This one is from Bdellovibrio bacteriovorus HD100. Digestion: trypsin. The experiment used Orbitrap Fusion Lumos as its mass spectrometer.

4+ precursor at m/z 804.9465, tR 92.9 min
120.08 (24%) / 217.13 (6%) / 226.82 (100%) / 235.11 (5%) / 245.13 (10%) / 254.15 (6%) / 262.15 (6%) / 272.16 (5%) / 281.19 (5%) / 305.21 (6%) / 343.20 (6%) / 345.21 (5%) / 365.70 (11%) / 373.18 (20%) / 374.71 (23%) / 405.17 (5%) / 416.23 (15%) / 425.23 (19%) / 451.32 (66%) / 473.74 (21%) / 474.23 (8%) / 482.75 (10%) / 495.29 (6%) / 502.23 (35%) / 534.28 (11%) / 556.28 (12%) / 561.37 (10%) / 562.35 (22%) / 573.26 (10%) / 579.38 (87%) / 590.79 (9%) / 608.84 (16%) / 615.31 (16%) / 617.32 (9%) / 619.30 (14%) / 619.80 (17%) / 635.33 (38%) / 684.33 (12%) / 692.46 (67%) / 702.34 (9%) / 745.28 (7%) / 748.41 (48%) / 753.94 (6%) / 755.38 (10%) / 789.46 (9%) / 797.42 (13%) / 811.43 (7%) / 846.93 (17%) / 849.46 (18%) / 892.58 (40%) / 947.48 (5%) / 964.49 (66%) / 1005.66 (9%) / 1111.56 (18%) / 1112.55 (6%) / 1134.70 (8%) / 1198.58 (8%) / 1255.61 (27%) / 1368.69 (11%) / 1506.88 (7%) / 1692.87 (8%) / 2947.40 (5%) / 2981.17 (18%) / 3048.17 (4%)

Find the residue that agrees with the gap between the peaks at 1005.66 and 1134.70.
Observed difference: 129.04. Matching residue: glutamate (E). Residue mass: 129.04.

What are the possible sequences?
[TMTpro]-DNTLTDFSGLGTLAPFQEISIIQK[TMTpro], 0.99

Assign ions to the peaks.
imm F: 120.08
int(PF-CO): 217.13
int(FS): 235.11
int(PF): 245.13
int(LGT-H2O): 254.15
int(LGT): 272.16
intact tag: 305.21
int(GTLA): 343.20
int(PFQ): 373.18
int(FQE): 405.17
y1: 451.32
int(PFQE): 502.23
b2: 534.28
y2-H2O: 561.37
y2-NH3: 562.35
y2: 579.38
int(PFQEI): 615.31
b3-H2O: 617.32
b3: 635.33
y3: 692.46
int(PFQEIS): 702.34
b4: 748.41
y10++: 753.94
y11++: 789.46
b5: 849.46
y5: 892.58
b6: 964.49
y6: 1005.66
b7: 1111.56
y7: 1134.70
b8: 1198.58
b9: 1255.61
b10: 1368.69
y10: 1506.88
b14-H2O: 1692.87